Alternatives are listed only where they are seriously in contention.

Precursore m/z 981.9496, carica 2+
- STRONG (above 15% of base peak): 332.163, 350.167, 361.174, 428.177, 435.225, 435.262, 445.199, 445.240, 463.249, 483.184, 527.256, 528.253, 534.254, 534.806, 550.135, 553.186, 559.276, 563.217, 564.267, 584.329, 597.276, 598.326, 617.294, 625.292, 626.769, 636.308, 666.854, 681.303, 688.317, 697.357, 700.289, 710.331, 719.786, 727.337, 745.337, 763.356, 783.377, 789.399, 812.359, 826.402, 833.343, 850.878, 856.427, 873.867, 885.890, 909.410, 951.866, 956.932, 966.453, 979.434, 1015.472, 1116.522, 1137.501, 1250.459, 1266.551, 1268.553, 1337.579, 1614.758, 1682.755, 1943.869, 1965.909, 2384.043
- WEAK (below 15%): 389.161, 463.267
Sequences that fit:
1) YVSLYAEGTSEQTEETR (confidence 0.99)
Molecular formula: C83H127N21O34
Calculated monoisotopic mass: 1961.8854 Da
Matched intensity: 39%
Bond coverage: 9 of 16
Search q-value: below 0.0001
From protein: rRNA-processing protein efg1 (efg1, Q09867)
Residues: 121-137
Protein's organism: Schizosaccharomyces pombe
Measured neutral mass: 1961.885 Da
Marked peaks:
ion	m/z
y4	534.254
y6	763.356
y8	979.434
y10	1137.501
y11	1266.551
y12	1337.579
y15²⁺	850.878
b3	350.167
b4	463.249
b6	697.357
b7	826.402
y5-H2O	617.294
y6-H2O	745.337
y15-H2O	1682.755
b3-H2O	332.163
b4-H2O	445.240
b9-H2O	966.453
a4	435.262
int SLYA	435.225

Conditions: Material from Schizosaccharomyces pombe 927 was analysed. Conditions of this sample: material: mitochondria; extract: anti-cMyc immunoprecipitate. Proteins were digested with trypsin. Note that the instrument was timsTOF Pro.